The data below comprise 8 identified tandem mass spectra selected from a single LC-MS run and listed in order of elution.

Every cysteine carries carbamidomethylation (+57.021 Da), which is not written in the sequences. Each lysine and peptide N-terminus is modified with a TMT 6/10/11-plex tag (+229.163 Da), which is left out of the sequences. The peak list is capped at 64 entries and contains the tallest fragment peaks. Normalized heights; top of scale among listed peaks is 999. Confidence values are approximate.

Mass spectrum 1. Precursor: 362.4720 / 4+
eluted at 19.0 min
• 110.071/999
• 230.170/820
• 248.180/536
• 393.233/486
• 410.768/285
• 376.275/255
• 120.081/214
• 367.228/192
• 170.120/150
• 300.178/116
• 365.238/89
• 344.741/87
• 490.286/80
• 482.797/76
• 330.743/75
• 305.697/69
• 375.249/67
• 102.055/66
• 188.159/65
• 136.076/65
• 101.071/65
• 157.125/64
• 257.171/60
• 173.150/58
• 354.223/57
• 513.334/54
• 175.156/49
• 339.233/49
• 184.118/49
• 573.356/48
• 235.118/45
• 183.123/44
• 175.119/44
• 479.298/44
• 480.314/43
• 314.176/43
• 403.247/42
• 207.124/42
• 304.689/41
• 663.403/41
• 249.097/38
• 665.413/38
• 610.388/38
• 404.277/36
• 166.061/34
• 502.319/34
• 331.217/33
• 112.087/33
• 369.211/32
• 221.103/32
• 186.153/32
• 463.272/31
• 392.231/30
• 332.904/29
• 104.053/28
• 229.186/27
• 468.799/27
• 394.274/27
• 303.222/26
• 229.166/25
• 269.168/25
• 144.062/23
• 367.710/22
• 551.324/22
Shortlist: {"HIQEPPHK with an M+3 precursor": 0.99}
Backbone bonds with an ion: 7 of 7; Order not shown by the fragments: none
Fragment assignments:
101.071 → imm. Q
102.055 → imm. E
110.071 → imm. H
184.118 → b1++
230.170 → tag ion
257.171 → y2++
304.689 → b3++
305.697 → y3++
339.233 → a1
354.223 → y4++
367.228 → b1
369.211 → b4++
376.275 → y1
480.314 → b2
513.334 → y2
610.388 → y3

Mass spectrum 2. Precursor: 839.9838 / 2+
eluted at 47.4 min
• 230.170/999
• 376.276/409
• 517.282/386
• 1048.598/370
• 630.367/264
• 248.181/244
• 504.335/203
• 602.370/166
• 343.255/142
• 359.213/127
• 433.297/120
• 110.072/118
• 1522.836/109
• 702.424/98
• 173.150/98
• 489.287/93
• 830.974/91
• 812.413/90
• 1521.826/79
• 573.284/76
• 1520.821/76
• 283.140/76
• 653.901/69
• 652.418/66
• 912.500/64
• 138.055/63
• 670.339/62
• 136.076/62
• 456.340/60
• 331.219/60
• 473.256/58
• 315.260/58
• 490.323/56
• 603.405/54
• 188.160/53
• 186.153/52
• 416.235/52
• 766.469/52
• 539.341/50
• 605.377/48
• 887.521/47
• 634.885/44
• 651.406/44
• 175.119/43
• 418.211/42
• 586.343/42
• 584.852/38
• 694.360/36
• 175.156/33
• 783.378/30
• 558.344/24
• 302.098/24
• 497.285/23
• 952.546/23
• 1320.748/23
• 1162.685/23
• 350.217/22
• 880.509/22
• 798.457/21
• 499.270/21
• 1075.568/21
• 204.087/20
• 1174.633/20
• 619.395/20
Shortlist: {"EGTIPANYVQK with an M+1 precursor": 0.99}
Backbone bonds with an ion: 9 of 10; Order not shown by the fragments: P5-A6
Fragment assignments:
136.076 → imm. Y
230.170 → tag ion
283.140 → int PAN
331.219 → a1
359.213 → b1
376.276 → y1
416.235 → b2
489.287 → a3
499.270 → b3-H2O
504.335 → y2
517.282 → b3
602.370 → a4
603.405 → y3
630.367 → b4
766.469 → y4
798.457 → b6
830.974 → p-NH3++
880.509 → y5
912.500 → b7
1048.598 → y7
1075.568 → b8
1174.633 → b9

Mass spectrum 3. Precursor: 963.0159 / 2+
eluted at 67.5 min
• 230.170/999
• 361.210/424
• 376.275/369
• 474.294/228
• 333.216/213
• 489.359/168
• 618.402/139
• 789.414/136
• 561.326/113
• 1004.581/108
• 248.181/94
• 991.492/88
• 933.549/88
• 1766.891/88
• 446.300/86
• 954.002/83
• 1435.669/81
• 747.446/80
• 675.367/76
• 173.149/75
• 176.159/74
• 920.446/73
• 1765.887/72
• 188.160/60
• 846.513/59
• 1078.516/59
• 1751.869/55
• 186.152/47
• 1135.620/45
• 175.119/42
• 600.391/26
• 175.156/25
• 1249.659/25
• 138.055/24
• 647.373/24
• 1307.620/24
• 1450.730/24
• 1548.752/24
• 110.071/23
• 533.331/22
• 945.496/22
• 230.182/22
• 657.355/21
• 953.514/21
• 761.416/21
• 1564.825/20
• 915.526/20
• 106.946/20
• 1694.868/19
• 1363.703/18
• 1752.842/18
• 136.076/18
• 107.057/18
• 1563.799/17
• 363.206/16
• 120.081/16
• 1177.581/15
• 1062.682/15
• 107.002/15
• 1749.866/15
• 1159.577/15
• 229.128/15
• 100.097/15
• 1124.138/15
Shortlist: {"MLSNNMASVEELK with an M+1 precursor": 0.99}
Backbone bonds with an ion: 12 of 12; Order not shown by the fragments: none
Fragment assignments:
230.170 → tag ion
333.216 → a1
361.210 → b1
376.275 → y1
446.300 → a2
474.294 → b2
489.359 → y2
533.331 → a3
561.326 → b3
600.391 → y3-H2O
618.402 → y3
647.373 → a4
657.355 → b4-H2O
675.367 → b4
747.446 → y4
761.416 → a5
789.414 → b5
846.513 → y5
915.526 → y6-H2O
920.446 → b6
933.549 → y6
953.514 → p-H2O++
954.002 → p-NH3++
991.492 → b7
1004.581 → y7
1078.516 → b8
1135.620 → y8
1159.577 → b9-H2O
1177.581 → b9
1249.659 → y9
1363.703 → y10
1435.669 → b11
1450.730 → y11
1548.752 → b12
1563.799 → y12

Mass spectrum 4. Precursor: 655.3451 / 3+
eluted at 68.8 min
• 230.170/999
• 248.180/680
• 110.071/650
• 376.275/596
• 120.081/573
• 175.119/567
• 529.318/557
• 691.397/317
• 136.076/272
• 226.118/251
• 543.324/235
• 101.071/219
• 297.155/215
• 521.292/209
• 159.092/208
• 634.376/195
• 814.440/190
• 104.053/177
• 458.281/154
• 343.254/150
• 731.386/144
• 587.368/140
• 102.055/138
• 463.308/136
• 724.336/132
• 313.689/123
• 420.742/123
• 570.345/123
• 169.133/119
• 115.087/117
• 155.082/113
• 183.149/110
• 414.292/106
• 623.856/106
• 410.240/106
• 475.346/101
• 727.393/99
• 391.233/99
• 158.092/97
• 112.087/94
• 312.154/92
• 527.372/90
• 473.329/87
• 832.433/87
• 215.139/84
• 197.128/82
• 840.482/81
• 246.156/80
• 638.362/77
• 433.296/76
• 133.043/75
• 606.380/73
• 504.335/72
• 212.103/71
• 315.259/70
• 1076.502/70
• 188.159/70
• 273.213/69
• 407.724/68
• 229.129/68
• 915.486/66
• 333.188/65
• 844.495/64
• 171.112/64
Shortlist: {"FSGIGPVDETGMPIASR with an M+1 precursor": 0.98}
Backbone bonds with an ion: 9 of 16; Order not shown by the fragments: F1-G3, P6-V7, D8-E9, G11-M12, P13-I14, A15-S16
Fragment assignments:
102.055 → imm. E
104.053 → imm. M
112.087 → imm. R-NH3
120.081 → imm. F
158.092 → y1-NH3
175.119 → y1
230.170 → tag ion
312.154 → int PVD
333.188 → y3
521.292 → b3
543.324 → y5
606.380 → a4
634.376 → b4
691.397 → b5
731.386 → y7
832.433 → y8
1076.502 → y10

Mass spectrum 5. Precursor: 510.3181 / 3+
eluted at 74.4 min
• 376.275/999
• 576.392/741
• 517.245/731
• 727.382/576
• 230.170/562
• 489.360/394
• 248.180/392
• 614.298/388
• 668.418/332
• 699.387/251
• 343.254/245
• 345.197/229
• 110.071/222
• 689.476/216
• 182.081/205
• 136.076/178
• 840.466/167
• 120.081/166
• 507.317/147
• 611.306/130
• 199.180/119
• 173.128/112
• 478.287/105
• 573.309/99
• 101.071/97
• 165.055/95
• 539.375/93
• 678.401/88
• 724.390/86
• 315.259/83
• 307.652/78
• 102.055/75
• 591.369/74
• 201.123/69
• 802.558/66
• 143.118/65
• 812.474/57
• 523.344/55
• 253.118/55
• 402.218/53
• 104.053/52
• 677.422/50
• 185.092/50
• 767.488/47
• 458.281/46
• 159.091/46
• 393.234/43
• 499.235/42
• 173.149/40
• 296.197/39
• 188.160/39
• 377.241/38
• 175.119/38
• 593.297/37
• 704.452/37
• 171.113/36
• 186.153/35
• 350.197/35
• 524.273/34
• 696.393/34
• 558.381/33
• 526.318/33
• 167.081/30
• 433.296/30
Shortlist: {"N[+0.9840]GDPILISLK": 0.99}
Backbone bonds with an ion: 9 of 9; Order not shown by the fragments: none
Fragment assignments:
173.128 → int IS-CO
201.123 → int IS
230.170 → tag ion
345.197 → b1
376.275 → y1
402.218 → b2
489.360 → y2
499.235 → b3-H2O
517.245 → b3
558.381 → y3-H2O
576.392 → y3
614.298 → b4
689.476 → y4
699.387 → a5
727.382 → b5
802.558 → y5
812.474 → a6
840.466 → b6

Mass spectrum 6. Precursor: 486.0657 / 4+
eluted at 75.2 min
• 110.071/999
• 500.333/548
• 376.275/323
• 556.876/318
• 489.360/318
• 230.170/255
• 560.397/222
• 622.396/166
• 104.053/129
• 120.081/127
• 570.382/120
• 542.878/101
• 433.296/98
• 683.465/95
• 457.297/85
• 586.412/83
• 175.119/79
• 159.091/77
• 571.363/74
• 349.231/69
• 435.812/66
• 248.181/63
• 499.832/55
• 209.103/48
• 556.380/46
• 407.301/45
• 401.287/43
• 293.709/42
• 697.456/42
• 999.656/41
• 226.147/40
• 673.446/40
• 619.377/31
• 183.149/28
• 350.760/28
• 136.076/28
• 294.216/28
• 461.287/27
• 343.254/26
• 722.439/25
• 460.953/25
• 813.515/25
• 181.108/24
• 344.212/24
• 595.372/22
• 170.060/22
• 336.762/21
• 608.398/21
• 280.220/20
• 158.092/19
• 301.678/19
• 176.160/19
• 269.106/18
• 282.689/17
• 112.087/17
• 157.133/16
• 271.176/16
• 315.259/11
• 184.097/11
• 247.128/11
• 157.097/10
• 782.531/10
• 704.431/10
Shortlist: {"KIIGEIMHALK with an M+1 precursor": 0.99}
Backbone bonds with an ion: 10 of 10; Order not shown by the fragments: none
Fragment assignments:
104.053 → imm. M
110.071 → imm. H
181.108 → int HA-CO
209.103 → int HA
230.170 → tag ion
269.106 → int MH
294.216 → b1++
349.231 → y4++
350.760 → b2++
376.275 → y1
407.301 → b3++
435.812 → b4++
460.953 → b8+++
461.287 → b8+++ 13C
489.360 → y2
500.333 → b5++
556.876 → b6++
560.397 → y3
622.396 → b7++
697.456 → y4
999.656 → b5

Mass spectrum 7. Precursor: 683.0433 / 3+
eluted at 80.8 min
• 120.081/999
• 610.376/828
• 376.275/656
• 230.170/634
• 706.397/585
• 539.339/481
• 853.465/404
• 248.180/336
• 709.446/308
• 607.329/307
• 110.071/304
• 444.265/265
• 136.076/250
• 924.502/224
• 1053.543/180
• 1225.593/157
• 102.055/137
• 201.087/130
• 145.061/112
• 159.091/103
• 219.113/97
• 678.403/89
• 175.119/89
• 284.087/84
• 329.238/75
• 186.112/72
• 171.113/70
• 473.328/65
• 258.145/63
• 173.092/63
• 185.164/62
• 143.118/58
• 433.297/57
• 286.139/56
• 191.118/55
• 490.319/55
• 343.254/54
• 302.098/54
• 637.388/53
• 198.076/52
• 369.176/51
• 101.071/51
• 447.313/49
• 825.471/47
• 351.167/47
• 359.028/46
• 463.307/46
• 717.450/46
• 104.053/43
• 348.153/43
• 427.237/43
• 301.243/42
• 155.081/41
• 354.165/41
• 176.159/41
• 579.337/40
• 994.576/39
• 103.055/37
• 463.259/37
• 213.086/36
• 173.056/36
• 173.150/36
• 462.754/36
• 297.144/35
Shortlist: {"VDYVFAEN[+0.9840]GLVAYK": 0.95}
Backbone bonds with an ion: 12 of 13; Order not shown by the fragments: N8-G9
Fragment assignments:
102.055 → imm. E
120.081 → imm. F
136.076 → imm. Y
143.118 → int GL-CO
145.061 → int N[+0.9840]G-CO
171.113 → int GL
173.056 → int N[+0.9840]G
173.092 → int AE-CO
191.118 → int FA-CO
201.087 → int AE
219.113 → int FA
230.170 → tag ion
284.087 → int EN[+0.9840]G-H2O
286.139 → int N[+0.9840]GL
301.243 → a1
302.098 → int EN[+0.9840]G
329.238 → b1
348.153 → int FAE
376.275 → y1
444.265 → b2
539.339 → y2
579.337 → a3
607.329 → b3
610.376 → y3
678.403 → a4
706.397 → b4
709.446 → y4
825.471 → a5
853.465 → b5
924.502 → b6
994.576 → y7
1053.543 → b7
1225.593 → b9

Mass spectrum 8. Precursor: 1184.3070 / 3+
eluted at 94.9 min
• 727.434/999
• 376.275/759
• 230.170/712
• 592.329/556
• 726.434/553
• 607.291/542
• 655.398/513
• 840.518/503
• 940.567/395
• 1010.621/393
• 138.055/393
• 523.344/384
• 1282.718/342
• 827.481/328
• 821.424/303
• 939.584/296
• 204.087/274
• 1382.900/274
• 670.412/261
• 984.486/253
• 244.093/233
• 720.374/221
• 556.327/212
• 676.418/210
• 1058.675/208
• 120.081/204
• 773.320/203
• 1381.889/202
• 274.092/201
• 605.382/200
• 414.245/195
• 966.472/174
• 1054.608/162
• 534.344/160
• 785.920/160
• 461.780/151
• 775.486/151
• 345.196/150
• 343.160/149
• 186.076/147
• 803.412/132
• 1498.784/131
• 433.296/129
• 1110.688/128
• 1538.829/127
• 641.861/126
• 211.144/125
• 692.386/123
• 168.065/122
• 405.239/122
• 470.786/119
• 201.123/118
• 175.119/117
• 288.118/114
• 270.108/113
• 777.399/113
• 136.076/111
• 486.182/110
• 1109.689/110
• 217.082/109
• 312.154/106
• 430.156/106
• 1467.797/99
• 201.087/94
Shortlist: {"TGPAVATLNEVTDAESLIADNEVAVIGFFK with an M+1 precursor": 0.99}
Backbone bonds with an ion: 18 of 29; Order not shown by the fragments: T1-A4, E10-V11, T12-D13, A14-I18, D20-E22
Fragment assignments:
120.081 → imm. F
201.087 → int AE
201.123 → int VT
217.082 → int TD
230.170 → tag ion
244.093 → int NE
270.108 → int TDA-H2O
288.118 → int TDA
343.160 → int NEV
376.275 → y1
430.156 → int ADNE
461.780 → y6-NH3++
523.344 → y2
556.327 → b4
655.398 → b5
670.412 → y3
726.434 → b6
727.434 → y4
827.481 → b7
840.518 → y5
939.584 → y6
940.567 → b8
1010.621 → y7
1054.608 → b9
1109.689 → y8
1110.688 → y8 13C
1282.718 → b11
1467.797 → y11
1498.784 → b13
1538.829 → y12

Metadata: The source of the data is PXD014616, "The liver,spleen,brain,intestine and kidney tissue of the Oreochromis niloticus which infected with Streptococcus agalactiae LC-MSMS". Taxon: Oreochromis niloticus niloticus. Nile tilapia were infected with a virulent Streptococcus agalactiae strain (HN016) or its attenuated passage-derived strain (YM001), alongside uninfected controls, to study how the pathogen causes acute meningitis. Host tissues were analysed by TMT-labelled quantitative proteomics with high-pH peptide fractionation. Experimental condition: fraction: 10. Enzymatic digestion was performed using trypsin. MS/MS on Q Exactive, fragmentation by HCD.